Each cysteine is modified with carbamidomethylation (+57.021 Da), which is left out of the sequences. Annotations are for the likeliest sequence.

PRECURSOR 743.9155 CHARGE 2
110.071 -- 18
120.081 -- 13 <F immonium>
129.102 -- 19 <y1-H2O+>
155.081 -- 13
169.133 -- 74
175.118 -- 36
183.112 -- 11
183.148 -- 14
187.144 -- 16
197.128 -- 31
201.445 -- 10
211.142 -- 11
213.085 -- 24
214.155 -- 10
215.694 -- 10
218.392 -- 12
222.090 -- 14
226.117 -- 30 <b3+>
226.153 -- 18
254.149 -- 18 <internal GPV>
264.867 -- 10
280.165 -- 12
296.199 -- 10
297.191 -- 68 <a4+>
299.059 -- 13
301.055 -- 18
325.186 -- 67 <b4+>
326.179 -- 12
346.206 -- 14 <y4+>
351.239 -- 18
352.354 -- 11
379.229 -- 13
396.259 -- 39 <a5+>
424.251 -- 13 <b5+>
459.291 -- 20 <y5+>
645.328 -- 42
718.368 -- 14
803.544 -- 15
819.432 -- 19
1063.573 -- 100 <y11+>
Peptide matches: {"AGPVVPTTFSALGAAK": "90%"}
Formula: C68H111N17O20
Mass error: -1.8 ppm
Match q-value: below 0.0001
Protein's organism: Nitrospira moscoviensis

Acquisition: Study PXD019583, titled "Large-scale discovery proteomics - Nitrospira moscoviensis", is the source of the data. The sample under study is from Nitrospira moscoviensis. Conditions of this sample: run type: fraction series; strain: M-1; genome: NZ_CP011801.1; material: cells; medium: NOB mineral salts medium with nitrite; setting: membrane bioreactor, steady state; extract: soluble protein fraction, high pH reversed-phase fractionated; fraction: high pH fraction 8. Proteins were cut into peptides with trypsin. Instrument = Q Exactive.